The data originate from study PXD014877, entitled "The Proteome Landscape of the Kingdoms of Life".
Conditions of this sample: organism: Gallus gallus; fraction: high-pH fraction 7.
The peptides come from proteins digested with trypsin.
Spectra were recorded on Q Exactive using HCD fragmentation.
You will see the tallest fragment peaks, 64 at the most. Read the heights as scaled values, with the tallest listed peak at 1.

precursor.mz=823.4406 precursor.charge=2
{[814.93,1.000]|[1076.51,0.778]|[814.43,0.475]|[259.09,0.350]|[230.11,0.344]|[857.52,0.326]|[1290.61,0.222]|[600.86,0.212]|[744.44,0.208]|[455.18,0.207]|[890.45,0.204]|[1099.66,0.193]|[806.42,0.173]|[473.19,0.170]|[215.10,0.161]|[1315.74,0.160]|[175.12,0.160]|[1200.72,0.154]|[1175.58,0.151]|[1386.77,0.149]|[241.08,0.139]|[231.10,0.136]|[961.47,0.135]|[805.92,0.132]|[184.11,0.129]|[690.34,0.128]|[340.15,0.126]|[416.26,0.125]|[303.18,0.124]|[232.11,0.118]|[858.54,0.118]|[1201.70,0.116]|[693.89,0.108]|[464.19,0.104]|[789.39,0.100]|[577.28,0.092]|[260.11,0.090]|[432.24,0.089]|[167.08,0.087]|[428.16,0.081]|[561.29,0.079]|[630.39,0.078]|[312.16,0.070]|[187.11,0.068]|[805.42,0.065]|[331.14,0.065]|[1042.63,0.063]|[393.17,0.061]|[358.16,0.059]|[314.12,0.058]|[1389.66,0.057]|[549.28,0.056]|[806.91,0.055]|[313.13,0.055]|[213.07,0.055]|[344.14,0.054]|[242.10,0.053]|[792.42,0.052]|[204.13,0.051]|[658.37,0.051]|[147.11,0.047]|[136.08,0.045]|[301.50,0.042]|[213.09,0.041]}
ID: QMADTGK(+57.02)LNTLLQR [high, 90%]
Modifications: carbamidomethylation on K7
Formula: C68H120N22O23S
Theoretical neutral mass: 1644.8617 Da
Precursor neutral mass: 1644.867 Da
Fragment matches: 175.12 (y1) | 303.18 (y2) | 416.26 (y3) | 630.39 (y5) | 744.44 (y6) | 857.52 (y7) | 1042.63 (y8) | 1099.66 (y9) | 1200.72 (y10) | 600.86 (y10++) | 1315.74 (y11) | 658.37 (y11++) | 1386.77 (y12) | 693.89 (y12++) | 260.11 (b2) | 331.14 (b3) | 242.10 (b2-H2O) | 313.13 (b3-H2O) | 314.12 (b3-NH3) | 428.16 (b4-H2O) | 232.11 (a2) | 814.43 (precursor-H2O++) | 814.93 (precursor-NH3++)